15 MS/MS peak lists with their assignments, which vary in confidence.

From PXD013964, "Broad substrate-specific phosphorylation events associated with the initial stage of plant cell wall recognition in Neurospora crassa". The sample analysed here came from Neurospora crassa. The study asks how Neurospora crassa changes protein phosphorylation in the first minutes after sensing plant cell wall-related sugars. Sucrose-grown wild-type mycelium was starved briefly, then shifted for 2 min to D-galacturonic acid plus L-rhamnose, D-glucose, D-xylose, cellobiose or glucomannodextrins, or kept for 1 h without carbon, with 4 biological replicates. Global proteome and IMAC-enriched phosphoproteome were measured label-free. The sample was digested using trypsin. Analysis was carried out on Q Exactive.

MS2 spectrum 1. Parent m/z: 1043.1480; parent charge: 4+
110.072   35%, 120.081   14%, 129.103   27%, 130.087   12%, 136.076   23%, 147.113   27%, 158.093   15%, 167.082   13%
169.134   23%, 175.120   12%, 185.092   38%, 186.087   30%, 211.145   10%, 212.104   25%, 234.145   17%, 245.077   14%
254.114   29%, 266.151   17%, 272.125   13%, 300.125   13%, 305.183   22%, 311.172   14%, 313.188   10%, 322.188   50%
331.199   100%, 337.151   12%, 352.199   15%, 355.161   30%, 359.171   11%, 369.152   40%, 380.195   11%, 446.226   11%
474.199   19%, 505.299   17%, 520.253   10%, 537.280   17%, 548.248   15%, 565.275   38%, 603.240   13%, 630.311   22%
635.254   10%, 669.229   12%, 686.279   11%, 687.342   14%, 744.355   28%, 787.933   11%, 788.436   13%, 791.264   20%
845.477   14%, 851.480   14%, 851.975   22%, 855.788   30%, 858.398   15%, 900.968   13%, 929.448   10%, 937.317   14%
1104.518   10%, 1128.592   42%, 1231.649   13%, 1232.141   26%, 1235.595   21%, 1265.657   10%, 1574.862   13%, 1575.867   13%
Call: ATGHDHDDDDEEEDEYLQS[+79.9663]LLGGGDSDDEANGGPSDPSK at M+1
Assignment confidence: 55%
Other contenders: ATGHDHDDDDEEEDEYLQSLLGGGDS[+79.9663]DDEANGGPSDPSK at M+1 (prob. 25%); ATGHDHDDDDEEEDEYLQ[+0.9840]S[+79.9663]LLGGGDSDDEANGGPSDPSK (prob. 10%); other (prob. 10%)
Peak assignments (top candidate): 110.072 imm H, 129.103 y1-H2O, 130.087 y1-NH3, 136.076 imm Y, 147.113 y1, 212.104 b3-H2O, 234.145 y2, 313.188 y3-H2O, 331.199 y3, 446.226 y4, 630.311 y6, 669.229 b12++, 744.355 y8, 791.264 b14++, 855.788 b15++, 858.398 y9, 937.317 b16++

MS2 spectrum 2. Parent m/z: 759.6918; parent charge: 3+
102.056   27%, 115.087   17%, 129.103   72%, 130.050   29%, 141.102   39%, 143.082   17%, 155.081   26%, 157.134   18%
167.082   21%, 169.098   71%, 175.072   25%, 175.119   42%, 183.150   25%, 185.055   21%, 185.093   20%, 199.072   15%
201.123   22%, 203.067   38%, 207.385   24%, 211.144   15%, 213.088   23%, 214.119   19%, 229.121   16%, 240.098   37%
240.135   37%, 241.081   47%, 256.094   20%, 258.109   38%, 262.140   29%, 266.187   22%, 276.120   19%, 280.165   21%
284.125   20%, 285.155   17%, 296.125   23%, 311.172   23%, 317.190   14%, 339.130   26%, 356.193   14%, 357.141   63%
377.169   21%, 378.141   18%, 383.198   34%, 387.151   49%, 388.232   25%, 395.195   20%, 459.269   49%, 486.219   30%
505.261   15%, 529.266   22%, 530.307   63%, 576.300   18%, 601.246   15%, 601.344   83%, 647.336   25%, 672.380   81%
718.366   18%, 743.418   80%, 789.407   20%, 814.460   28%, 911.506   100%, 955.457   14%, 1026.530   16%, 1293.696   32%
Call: DSAT[+79.9663]PDSTKPAVDPAAAAAAAAAR at M+1
Assignment confidence: 85%
Other contenders: DSATPDS[+79.9663]TKPAVDPAAAAAAAAAR at M+1 (prob. 10%)
Modifications: phosphorylation on T4; Calculated monoisotopic mass: 2275.0482 Da
Peak assignments (top candidate): 175.072 a2, 175.119 y1, 185.055 b2-H2O, 203.067 b2, 214.119 internal AAA, 240.135 internal PAA, 256.094 b3-H2O, 284.125 internal DPA, 285.155 internal AAAA, 311.172 internal PAAA, 357.141 b4-H3PO4, 388.232 y4, 459.269 y5, 505.261 y12-NH3++, 529.266 internal PDSTK, 530.307 y6, 601.344 y7, 672.380 y8, 743.418 y9, 814.460 y10, 911.506 y11, 1026.530 y12, 1293.696 y15

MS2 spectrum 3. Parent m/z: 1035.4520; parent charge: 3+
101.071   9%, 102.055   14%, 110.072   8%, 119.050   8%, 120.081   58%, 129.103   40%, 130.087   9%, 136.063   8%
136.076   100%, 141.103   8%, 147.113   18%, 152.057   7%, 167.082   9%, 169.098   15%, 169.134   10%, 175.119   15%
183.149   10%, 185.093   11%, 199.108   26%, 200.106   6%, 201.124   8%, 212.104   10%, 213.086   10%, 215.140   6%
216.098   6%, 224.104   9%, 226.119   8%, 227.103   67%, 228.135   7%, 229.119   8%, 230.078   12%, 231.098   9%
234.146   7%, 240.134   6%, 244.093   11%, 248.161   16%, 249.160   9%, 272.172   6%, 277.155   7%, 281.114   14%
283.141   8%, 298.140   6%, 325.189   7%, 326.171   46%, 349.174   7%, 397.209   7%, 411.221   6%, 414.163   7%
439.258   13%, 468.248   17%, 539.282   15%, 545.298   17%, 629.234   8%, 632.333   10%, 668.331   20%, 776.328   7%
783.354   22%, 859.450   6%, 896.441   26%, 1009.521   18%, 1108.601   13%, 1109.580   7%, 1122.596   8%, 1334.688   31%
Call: NDTTNT[+79.9663]FC[+57.0215]GTTEYLAPEVLLDEAGYTK at M+1
Assignment confidence: 25%
Other contenders: NDT[+79.9663]TNTFC[+57.0215]GTTEYLAPEVLLDEAGYTK at M+1 (prob. 20%); NDTTNTFC[+57.0215]GTTEY[+79.9663]LAPEVLLDEAGYTK at M+1 (prob. 20%); NDTT[+79.9663]NTFC[+57.0215]GTTEYLAPEVLLDEAGYTK at M+1 (prob. 15%); other (prob. 20%)
Peak assignments (top candidate): 102.055 imm E, 120.081 imm F, 129.103 y1-H2O, 130.087 y1-NH3, 136.076 imm Y, 141.103 internal AP-CO, 147.113 y1, 169.098 internal AP, 199.108 internal PE-CO, 201.124 internal EV-CO, 213.086 internal TE-H2O, 216.098 internal TN, 227.103 internal PE, 229.119 internal EV, 230.078 b2, 231.098 internal TE, 248.161 y2, 249.160 internal YL-CO, 277.155 internal YL, 298.140 internal APE, 326.171 internal PEV, 397.209 internal APEV, 411.221 y3, 414.163 b4-H2O, 439.258 internal PEVL, 468.248 y4, 539.282 y5, 668.331 y6, 776.328 b7-H3PO4, 783.354 y7, 896.441 y8, 1009.521 y9, 1108.601 y10, 1334.688 y12

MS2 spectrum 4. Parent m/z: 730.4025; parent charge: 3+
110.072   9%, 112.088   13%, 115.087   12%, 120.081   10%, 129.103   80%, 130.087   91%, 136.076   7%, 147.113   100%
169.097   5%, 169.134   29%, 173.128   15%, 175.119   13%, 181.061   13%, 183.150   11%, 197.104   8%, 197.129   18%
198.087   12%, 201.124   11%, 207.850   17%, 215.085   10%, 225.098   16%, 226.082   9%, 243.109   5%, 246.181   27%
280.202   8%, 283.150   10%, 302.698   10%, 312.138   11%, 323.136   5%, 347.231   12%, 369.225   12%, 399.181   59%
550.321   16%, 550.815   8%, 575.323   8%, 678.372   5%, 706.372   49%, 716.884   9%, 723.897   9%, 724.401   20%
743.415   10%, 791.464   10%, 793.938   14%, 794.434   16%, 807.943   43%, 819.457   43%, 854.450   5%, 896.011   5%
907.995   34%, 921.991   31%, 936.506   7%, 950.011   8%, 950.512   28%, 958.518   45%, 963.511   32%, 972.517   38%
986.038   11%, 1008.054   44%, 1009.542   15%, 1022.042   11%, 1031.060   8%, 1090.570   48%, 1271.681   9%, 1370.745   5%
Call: C[+39.9949]VRPPIIVGDISRPAPMTVK
Assignment confidence: 70%
Other contenders: other (prob. 30%)
Peak assignments: 112.088 imm R-NH3, 129.103 y1-H2O, 130.087 y1-NH3, 147.113 y1, 169.097 internal PA, 173.128 internal IS-CO, 201.124 internal IS, 215.085 a2, 246.181 y2, 347.231 y3, 399.181 b3, 550.321 y10++, 575.323 y5, 678.372 a6, 706.372 b6, 723.897 b13++, 724.401 precursor-H2O+++, 743.415 y7, 791.464 a7, 807.943 b15++, 819.457 b7, 896.011 y17++, 921.991 b17++, 958.518 b9-NH3, 963.511 b18-H2O++, 972.517 b18++, 1022.042 b19++, 1090.570 b10, 1271.681 y12, 1370.745 y13

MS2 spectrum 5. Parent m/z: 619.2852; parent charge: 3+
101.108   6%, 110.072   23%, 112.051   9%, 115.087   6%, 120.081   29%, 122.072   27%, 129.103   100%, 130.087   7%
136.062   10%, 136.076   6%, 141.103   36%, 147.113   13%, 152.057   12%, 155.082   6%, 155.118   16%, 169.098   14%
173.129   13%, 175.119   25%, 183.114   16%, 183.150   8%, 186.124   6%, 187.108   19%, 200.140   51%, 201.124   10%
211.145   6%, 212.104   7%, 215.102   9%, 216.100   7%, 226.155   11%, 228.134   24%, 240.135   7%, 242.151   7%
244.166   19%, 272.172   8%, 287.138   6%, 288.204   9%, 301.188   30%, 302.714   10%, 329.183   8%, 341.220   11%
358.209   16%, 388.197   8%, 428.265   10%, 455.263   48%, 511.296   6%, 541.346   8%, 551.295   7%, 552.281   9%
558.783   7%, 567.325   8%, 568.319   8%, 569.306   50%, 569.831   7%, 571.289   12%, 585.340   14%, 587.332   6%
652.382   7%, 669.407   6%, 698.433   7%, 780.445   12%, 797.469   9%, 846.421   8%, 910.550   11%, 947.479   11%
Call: not identified

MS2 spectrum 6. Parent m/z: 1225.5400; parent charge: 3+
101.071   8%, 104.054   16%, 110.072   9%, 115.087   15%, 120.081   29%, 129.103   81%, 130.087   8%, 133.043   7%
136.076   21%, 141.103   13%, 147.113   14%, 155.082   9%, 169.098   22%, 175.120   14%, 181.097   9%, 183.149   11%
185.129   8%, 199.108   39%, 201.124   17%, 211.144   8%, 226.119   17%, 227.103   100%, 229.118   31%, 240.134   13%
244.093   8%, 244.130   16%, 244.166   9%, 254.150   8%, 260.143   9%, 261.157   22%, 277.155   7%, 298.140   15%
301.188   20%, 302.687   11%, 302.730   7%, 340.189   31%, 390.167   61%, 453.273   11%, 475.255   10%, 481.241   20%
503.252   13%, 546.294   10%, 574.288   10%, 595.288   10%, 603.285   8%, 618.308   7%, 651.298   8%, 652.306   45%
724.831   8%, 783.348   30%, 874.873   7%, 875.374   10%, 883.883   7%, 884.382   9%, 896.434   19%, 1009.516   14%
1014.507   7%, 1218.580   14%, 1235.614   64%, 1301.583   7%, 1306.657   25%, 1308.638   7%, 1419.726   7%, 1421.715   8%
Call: LDMKDEDRTNT[+79.9663]FC[+57.0215]GTPEYLAPELLMGNGYNK at M+2
Assignment confidence: 55%
Other contenders: LDMKDEDRT[+79.9663]NTFC[+57.0215]GTPEYLAPELLMGNGYNK at M+2 (prob. 40%); LDMKDEDRTNTFC[+57.0215]GT[+79.9663]PEYLAPELLMGNGYNK at M+2 (prob. 5%)
Peak assignments (top candidate): 104.054 imm M, 120.081 imm F, 129.103 y1-H2O, 130.087 y1-NH3, 133.043 imm C(cam), 136.076 imm Y, 141.103 internal AP-CO, 147.113 y1, 169.098 internal AP, 181.097 internal TP-H2O, 185.129 internal LA, 199.108 internal TP, 201.124 a2, 227.103 internal PE, 229.118 b2, 244.130 y2-NH3, 260.143 internal MK, 261.157 y2, 277.155 internal YL, 298.140 y5++, 340.189 internal PEL, 390.167 internal PEY, 453.273 internal PELL, 481.241 y4, 503.252 internal PEYL, 574.288 internal PEYLA, 595.288 y5, 603.285 b5, 618.308 y11++, 651.298 b11-H3PO4++, 652.306 y6, 724.831 b12-H3PO4++, 783.348 y7, 883.883 b15-H3PO4++, 884.382 b15-H3PO4++ isotope, 896.434 y8, 1009.516 y9, 1218.580 y11-NH3, 1235.614 y11, 1301.583 b11-H3PO4, 1306.657 y12, 1419.726 y13

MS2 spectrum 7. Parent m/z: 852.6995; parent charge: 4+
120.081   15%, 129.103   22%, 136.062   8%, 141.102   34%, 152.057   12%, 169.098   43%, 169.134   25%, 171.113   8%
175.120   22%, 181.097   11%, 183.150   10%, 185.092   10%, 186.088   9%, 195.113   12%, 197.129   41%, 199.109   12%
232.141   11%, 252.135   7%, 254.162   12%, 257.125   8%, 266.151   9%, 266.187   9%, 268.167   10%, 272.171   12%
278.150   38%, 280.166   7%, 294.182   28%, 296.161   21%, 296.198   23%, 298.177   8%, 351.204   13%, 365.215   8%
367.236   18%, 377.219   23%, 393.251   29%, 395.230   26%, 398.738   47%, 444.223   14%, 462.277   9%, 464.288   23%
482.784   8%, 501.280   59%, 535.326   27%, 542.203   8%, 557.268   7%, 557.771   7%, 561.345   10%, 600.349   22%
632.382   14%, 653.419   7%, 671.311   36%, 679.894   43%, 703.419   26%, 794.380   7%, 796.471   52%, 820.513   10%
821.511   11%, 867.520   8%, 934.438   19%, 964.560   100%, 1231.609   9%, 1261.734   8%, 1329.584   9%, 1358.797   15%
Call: PYTC[+57.0215]LQC[+57.0215]LTRTRPVFRRPTTTTSIQTPR
Assignment confidence: 35%
Other contenders: other (prob. 65%)
Peak assignments: 120.081 imm F, 175.120 y1, 254.162 y2-H2O, 272.171 y2, 351.204 y6++, 501.280 y4

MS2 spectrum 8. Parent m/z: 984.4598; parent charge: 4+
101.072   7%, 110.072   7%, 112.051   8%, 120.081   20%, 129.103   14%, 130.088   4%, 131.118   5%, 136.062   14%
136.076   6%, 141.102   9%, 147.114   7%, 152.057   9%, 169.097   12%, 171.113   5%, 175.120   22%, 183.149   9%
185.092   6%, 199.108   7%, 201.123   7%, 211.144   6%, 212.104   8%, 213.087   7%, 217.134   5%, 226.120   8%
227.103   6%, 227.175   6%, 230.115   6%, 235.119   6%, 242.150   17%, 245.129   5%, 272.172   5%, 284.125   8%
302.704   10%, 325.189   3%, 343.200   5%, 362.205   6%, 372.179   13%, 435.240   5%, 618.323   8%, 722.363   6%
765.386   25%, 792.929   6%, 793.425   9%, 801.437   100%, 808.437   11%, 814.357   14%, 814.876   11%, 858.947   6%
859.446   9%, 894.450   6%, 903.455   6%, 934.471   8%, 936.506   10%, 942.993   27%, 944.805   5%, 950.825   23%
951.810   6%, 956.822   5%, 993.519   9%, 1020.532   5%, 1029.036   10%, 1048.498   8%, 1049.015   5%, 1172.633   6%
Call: IQTYDNQTQS[+79.9663]GTSTSGQATPADPAGGQISLRPAQHNR at M+1
Assignment confidence: 15%
Other contenders: IQTYDNQTQSGTS[+79.9663]TSGQATPADPAGGQISLRPAQHNR at M+1 (prob. 15%); IQTYDNQTQSGTSTS[+79.9663]GQATPADPAGGQISLRPAQHNR at M+1 (prob. 15%); IQTY[+79.9663]DNQTQSGTSTSGQATPADPAGGQISLRPAQHNR at M+1 (prob. 10%); other (prob. 45%)
Peak assignments (top candidate): 101.072 imm Q, 110.072 imm H, 136.076 imm Y, 175.120 y1, 226.120 internal PAG, 242.150 b2, 284.125 internal PAD, 325.189 b3-H2O, 343.200 b3, 722.363 y6, 792.929 y15-NH3++, 793.425 y15-NH3++ isotope, 801.437 y15++, 858.947 y16++, 859.446 y16++ isotope, 934.471 y18-NH3++, 942.993 y18++, 993.519 y19++, 1020.532 y20-NH3++, 1029.036 y20++

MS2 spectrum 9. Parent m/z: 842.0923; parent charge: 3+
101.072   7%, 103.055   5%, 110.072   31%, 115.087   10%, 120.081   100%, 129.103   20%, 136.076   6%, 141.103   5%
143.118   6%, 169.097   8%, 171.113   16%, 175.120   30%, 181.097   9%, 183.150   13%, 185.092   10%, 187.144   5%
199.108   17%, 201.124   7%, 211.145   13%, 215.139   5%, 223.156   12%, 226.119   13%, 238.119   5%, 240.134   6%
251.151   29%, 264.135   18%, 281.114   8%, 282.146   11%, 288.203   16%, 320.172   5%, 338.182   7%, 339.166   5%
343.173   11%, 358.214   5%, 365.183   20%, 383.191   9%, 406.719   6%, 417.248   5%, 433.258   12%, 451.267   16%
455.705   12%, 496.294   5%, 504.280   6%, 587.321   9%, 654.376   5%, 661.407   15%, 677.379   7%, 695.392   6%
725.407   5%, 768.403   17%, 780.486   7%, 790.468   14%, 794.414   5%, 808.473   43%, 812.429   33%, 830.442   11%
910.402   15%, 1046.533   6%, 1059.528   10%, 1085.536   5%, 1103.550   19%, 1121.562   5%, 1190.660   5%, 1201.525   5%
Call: HLSLPLFPTTTIGSFPQT[+79.9663]SEIR at M+2
Assignment confidence: 90%
Other contenders: HLSLPLFPTTTIGSFPQTS[+79.9663]EIR at M+2 (prob. 10%)
Modifications: phosphorylation on T18; Calculated monoisotopic mass: 2521.2618 Da; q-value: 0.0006
Peak assignments (top candidate): 101.072 imm Q, 110.072 imm H, 120.081 imm F, 143.118 internal IG-CO, 171.113 internal IG, 175.120 y1, 181.097 internal PT-H2O, 183.150 internal LP-CO, 187.144 internal TI-CO, 199.108 internal PT, 201.124 internal LS, 211.145 internal LP, 215.139 internal TI, 223.156 a2, 226.119 internal PQ, 251.151 b2, 288.203 y2, 320.172 b3-H2O, 338.182 b3, 358.214 internal PLF, 406.719 y7-H3PO4++, 417.248 y3, 433.258 b4-H2O, 451.267 b4, 455.705 y7++, 504.280 y4, 587.321 y5-H3PO4, 661.407 b6, 790.468 b7-H2O, 808.473 b7, 812.429 y7-H3PO4, 910.402 y7, 1046.533 y9-H3PO4, 1103.550 y10-H3PO4, 1190.660 b11-H2O, 1201.525 y10

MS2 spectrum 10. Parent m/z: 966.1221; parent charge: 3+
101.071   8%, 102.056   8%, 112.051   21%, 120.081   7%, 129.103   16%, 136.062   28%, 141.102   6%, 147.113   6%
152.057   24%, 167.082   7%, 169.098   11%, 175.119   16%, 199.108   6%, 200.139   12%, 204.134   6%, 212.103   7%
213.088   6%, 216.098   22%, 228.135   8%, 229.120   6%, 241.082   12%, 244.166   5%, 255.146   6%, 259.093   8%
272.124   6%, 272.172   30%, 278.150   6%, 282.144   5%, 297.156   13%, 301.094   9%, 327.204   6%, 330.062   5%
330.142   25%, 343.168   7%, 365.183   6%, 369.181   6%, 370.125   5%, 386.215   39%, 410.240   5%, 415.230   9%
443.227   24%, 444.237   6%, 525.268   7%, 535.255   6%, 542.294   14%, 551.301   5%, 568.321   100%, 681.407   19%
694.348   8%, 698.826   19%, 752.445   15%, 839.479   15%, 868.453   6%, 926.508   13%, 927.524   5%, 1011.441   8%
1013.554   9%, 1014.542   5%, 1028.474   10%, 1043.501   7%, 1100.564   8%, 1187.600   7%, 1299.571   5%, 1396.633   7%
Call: SQNLVST[+79.9663]PPSTPSGTSSSSSSSALPAQPR at M+1
Assignment confidence: 45%
Other contenders: SQNLVSTPPST[+79.9663]PSGTSSSSSSSALPAQPR at M+1 (prob. 15%); SQNLVS[+79.9663]TPPSTPSGTSSSSSSSALPAQPR at M+1 (prob. 10%); SQNLVSTPPSTPSGTS[+79.9663]SSSSSSALPAQPR at M+1 (prob. 5%); other (prob. 25%)
Peak assignments (top candidate): 101.071 imm Q, 141.102 internal PA-CO, 169.098 internal PA, 175.119 y1, 199.108 internal TP, 200.139 internal NL-CO, 216.098 b2, 228.135 internal NL, 255.146 y2-NH3, 272.172 y2, 282.144 internal PPS, 297.156 internal PAQ, 327.204 internal NLV, 330.142 b3, 410.240 internal LPAQ, 415.230 a4, 443.227 b4, 525.268 b5-NH3, 542.294 b5, 551.301 y5-NH3, 568.321 y5, 681.407 y6, 752.445 y7, 839.479 y8, 926.508 y9, 1013.554 y10, 1043.501 y22++, 1100.564 y11, 1187.600 y12

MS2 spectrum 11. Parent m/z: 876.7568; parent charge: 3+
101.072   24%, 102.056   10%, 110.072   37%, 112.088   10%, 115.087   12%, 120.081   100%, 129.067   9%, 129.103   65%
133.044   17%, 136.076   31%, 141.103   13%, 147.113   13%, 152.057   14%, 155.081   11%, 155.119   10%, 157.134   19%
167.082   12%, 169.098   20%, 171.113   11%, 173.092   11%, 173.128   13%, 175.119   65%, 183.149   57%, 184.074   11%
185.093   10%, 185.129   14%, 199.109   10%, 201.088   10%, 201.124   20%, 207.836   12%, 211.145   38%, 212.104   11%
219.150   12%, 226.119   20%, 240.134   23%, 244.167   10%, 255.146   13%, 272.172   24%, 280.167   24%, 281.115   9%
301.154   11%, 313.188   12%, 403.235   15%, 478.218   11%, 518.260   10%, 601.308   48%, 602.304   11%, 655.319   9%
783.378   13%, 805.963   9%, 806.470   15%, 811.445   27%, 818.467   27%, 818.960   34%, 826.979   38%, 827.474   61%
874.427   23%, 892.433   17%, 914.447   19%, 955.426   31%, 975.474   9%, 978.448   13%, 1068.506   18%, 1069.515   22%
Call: LPSIPRPNMS[+79.9663]IC[+57.0215]ILGDQHDIDR at M+1
Assignment confidence: 45%
Other contenders: LPS[+79.9663]IPRPNMSIC[+57.0215]ILGDQHDIDR at M+1 (prob. 40%); other (prob. 15%)
Peak assignments (top candidate): 101.072 imm Q, 110.072 imm H, 112.088 imm R-NH3, 133.044 imm C(cam), 175.119 y1, 183.149 a2, 211.145 b2, 280.167 b3-H2O, 403.235 y3, 478.218 y8++, 518.260 y4, 655.319 y5, 783.378 y6, 955.426 y8, 1068.506 y9, 1069.515 y9 isotope

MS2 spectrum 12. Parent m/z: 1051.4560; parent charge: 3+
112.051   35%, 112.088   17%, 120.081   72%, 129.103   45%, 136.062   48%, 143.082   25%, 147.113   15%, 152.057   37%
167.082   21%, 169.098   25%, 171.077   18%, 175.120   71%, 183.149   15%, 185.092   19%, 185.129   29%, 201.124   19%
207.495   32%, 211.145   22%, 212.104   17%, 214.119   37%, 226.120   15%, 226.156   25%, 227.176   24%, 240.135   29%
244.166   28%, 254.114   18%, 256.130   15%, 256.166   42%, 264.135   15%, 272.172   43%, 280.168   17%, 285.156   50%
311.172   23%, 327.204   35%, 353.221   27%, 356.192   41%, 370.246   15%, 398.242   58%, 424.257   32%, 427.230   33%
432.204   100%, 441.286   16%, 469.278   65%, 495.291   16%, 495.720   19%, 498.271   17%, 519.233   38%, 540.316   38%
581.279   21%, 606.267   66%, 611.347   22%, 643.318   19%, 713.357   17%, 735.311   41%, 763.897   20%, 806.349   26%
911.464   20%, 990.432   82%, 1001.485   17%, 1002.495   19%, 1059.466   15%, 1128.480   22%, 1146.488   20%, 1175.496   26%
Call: LAAAAAAAGQDASSFSDITSTSS[+79.9663]PSAESSPC[+57.0215]R at M+1
Assignment confidence: 85%
Other contenders: LAAAAAAAGQDASSFSDITSTS[+79.9663]SPSAESSPC[+57.0215]R at M+1 (prob. 5%)
Modifications: phosphorylation on S23 and carbamidomethylation on C31; Calculated monoisotopic mass: 3150.3449 Da
Peak assignments (top candidate): 112.088 imm R-NH3, 120.081 imm F, 143.082 internal AA, 167.082 internal PS-H2O, 175.120 y1, 185.092 internal PS, 185.129 b2, 214.119 internal AAA, 256.130 internal PSA, 256.166 b3, 285.156 internal AAAA, 327.204 b4, 370.246 a5, 398.242 b5, 432.204 y3, 441.286 a6, 469.278 b6, 495.720 y9++, 519.233 y4, 540.316 b7, 606.267 y5, 611.347 b8, 735.311 y6, 806.349 y7, 911.464 b11, 990.432 y9, 1146.488 y11-H3PO4

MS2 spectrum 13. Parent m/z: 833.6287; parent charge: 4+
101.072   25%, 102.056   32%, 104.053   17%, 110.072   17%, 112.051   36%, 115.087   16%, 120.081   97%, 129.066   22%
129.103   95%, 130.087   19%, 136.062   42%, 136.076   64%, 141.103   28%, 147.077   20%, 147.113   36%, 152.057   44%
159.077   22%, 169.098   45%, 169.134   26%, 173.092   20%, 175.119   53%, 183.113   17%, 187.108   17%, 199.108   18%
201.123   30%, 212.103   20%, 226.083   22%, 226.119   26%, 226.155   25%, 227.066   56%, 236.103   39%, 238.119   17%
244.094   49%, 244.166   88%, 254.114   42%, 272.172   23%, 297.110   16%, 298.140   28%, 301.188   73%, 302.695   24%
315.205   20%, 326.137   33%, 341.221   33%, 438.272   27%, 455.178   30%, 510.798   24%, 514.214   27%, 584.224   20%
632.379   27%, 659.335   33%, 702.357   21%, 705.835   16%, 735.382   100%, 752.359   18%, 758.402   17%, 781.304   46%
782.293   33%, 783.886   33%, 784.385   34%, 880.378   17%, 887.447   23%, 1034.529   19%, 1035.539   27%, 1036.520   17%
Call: SSSADQDVVMTGTDEHEKDPT[+79.9663]PPPPPPPPPK at M+1
Assignment confidence: 15%
Other contenders: SS[+79.9663]SADQDVVMTGTDEHEKDPTPPPPPPPPPK at M+1 (prob. 15%); SSS[+79.9663]ADQDVVMTGTDEHEKDPTPPPPPPPPPK at M+1 (prob. 15%); SSSADQDVVMT[+79.9663]GTDEHEKDPTPPPPPPPPPK at M+1 (prob. 5%); other (prob. 50%)
Peak assignments (top candidate): 101.072 imm Q, 102.056 imm E, 104.053 imm M, 110.072 imm H, 129.103 y1-H2O, 130.087 y1-NH3, 147.077 a2, 147.113 y1, 226.155 y2-H2O, 244.094 b3-H2O, 244.166 y2, 341.221 y3, 438.272 y4, 510.798 y10++, 632.379 y6

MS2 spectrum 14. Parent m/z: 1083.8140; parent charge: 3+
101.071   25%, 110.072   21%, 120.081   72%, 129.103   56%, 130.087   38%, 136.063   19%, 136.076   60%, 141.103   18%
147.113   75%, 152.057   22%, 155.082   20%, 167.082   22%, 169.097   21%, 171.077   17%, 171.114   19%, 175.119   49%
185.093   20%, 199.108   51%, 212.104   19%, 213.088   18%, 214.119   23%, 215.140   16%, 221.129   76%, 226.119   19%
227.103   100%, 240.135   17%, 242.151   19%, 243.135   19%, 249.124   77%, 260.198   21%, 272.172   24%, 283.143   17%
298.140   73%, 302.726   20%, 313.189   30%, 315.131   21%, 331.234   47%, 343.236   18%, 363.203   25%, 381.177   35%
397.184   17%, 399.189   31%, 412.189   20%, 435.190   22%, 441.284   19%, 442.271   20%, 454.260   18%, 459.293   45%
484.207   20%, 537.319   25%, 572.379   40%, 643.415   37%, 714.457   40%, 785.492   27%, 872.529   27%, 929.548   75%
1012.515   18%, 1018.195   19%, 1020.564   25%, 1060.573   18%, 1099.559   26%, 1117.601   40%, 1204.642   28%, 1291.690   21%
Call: TFYSSSAFS[+79.9663]PSSETPEATSSGMGSAAALQALK at M+1
Assignment confidence: 45%
Other contenders: TFYSSS[+79.9663]AFSPSSETPEATSSGMGSAAALQALK at M+1 (prob. 15%); TFYSS[+79.9663]SAFSPSSETPEATSSGMGSAAALQALK at M+1 (prob. 10%); TFYSSSAFSPSSET[+79.9663]PEATSSGMGSAAALQALK at M+1 (prob. 10%); other (prob. 20%)
Peak assignments (top candidate): 101.071 imm Q, 120.081 imm F, 129.103 y1-H2O, 130.087 y1-NH3, 136.076 imm Y, 147.113 y1, 167.082 internal PS-H2O, 171.114 internal TP-CO, 185.093 internal PS, 199.108 internal TP, 214.119 internal AAA, 221.129 a2, 227.103 internal PE, 242.151 internal LQ, 249.124 b2, 260.198 y2, 298.140 internal PEA, 313.189 internal ALQ, 331.234 y3, 399.189 internal TPEA, 412.189 b3, 441.284 y4-H2O, 442.271 y4-NH3, 459.293 y4, 572.379 y5, 643.415 y6, 714.457 y7, 785.492 y8, 872.529 y9, 929.548 y10, 1060.573 y11, 1117.601 y12, 1204.642 y13, 1291.690 y14

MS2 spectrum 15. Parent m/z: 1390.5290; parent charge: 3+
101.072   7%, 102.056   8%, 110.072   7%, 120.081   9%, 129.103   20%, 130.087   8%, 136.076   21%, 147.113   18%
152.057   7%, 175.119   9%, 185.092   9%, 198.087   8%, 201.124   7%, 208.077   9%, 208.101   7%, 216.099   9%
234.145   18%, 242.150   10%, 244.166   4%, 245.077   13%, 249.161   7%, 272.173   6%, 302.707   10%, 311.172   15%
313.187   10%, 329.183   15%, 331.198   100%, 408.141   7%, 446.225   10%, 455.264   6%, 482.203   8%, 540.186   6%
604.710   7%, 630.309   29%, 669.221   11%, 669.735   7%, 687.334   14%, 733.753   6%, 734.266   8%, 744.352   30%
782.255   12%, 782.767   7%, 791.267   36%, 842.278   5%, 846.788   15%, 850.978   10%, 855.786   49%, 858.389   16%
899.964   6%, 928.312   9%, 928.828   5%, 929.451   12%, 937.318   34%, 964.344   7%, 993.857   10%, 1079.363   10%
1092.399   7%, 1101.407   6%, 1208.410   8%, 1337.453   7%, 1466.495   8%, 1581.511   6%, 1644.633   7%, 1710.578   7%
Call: ATGHDHDDDDEEEDEYLQSLLGGGDS[+79.9663]DDEANGGPSDPSK at M+1
Assignment confidence: 45%
Other contenders: ATGHDHDDDDEEEDEYLQS[+79.9663]LLGGGDSDDEANGGPSDPSK at M+1 (prob. 35%); ATGHDHDDDDEEEDEYLQSLLGGGDS[+79.9663]DDEAN[+0.9840]GGPSDPSK (prob. 15%)
Peak assignments (top candidate): 101.072 imm Q, 102.056 imm E, 110.072 imm H, 129.103 y1-H2O, 130.087 y1-NH3, 136.076 imm Y, 147.113 y1, 185.092 internal PS, 198.087 internal QS-H2O, 201.124 internal SL, 216.099 internal QS, 234.145 y2, 242.150 internal LQ, 245.077 internal DE, 311.172 internal LQS-H2O, 313.187 y3-H2O, 329.183 internal LQS, 331.198 y3, 408.141 internal DEY, 446.225 y4, 482.203 b5, 540.186 b10++, 604.710 b11++, 630.309 y6, 669.221 b12++, 687.334 y7, 733.753 b13++, 744.352 y8, 782.255 b14-H2O++, 791.267 b14++, 846.788 b15-H2O++, 855.786 b15++, 858.389 y9, 928.312 b16-H2O++, 937.318 b16++, 964.344 b9, 993.857 b17++, 1079.363 b10, 1092.399 b19-H2O++, 1101.407 b19++, 1208.410 b11, 1337.453 b12, 1466.495 b13, 1581.511 b14, 1710.578 b15